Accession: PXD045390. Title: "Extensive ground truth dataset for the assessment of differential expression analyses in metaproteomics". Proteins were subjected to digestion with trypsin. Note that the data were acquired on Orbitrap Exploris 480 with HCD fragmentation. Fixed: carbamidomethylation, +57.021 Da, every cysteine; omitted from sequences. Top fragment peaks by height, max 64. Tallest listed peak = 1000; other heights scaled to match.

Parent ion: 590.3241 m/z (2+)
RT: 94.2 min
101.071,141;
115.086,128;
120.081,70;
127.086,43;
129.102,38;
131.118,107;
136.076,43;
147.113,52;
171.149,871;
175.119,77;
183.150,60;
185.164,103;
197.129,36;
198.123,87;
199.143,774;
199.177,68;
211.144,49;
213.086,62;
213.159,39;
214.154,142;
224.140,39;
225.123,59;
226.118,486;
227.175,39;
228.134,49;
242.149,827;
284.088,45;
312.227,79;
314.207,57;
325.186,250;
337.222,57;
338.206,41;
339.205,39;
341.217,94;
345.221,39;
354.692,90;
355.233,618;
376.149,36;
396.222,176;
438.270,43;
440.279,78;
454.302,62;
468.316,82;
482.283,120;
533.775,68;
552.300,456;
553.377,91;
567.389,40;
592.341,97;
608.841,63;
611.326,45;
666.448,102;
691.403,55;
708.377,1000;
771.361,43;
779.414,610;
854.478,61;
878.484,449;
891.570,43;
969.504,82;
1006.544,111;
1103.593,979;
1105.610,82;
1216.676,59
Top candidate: LPDYVAGFAVK
Estimated probability: 0.90
Next best: n/a
Mods: none | Formula: C57H86N12O15 | Calculated mass: 1178.6336 Da | Cleavages seen: 6 of 10 | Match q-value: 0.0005 | Observed mass: 1178.634 Da
Marked peaks:
101.071,141 = unknown;
115.086,128 = unknown;
120.081,70 = imm F;
127.086,43 = unknown;
129.102,38 = y1-H2O;
131.118,107 = unknown;
136.076,43 = imm Y;
147.113,52 = y1;
171.149,871 = unknown;
175.119,77 = unknown;
183.150,60 = a2;
185.164,103 = unknown;
197.129,36 = unknown;
198.123,87 = unknown;
199.143,774 = unknown;
199.177,68 = unknown;
211.144,49 = b2;
213.086,62 = unknown;
213.159,39 = unknown;
214.154,142 = unknown;
224.140,39 = unknown;
225.123,59 = unknown;
226.118,486 = unknown;
227.175,39 = unknown;
228.134,49 = unknown;
242.149,827 = unknown;
284.088,45 = unknown;
312.227,79 = unknown;
314.207,57 = unknown;
325.186,250 = unknown;
337.222,57 = unknown;
338.206,41 = unknown;
339.205,39 = unknown;
341.217,94 = unknown;
345.221,39 = unknown;
354.692,90 = unknown;
355.233,618 = unknown;
376.149,36 = unknown;
396.222,176 = unknown;
438.270,43 = unknown;
440.279,78 = unknown;
454.302,62 = unknown;
468.316,82 = unknown;
482.283,120 = unknown;
533.775,68 = y10++;
552.300,456 = unknown;
553.377,91 = unknown;
567.389,40 = unknown;
592.341,97 = y6;
608.841,63 = unknown;
611.326,45 = unknown;
666.448,102 = unknown;
691.403,55 = y7;
708.377,1000 = unknown;
771.361,43 = unknown;
779.414,610 = unknown;
854.478,61 = y8;
878.484,449 = unknown;
891.570,43 = unknown;
969.504,82 = y9;
1006.544,111 = unknown;
1103.593,979 = unknown;
1105.610,82 = unknown;
1216.676,59 = unknown
Likely co-fragmented peptide: VVIQLLPQVAPEHVAR, charge 3, m/z 590.35; its peaks: 175.119 = y1 | 199.143 = b2 | 312.227 = b3 | 345.221 = y3 | 482.283 = y4 | 611.326 = y5 | 708.377 = y6 | 779.414 = y7 | 878.484 = y8 | 891.570 = b8 | 1006.544 = y9 | 1103.593 = y10 | 1216.676 = y11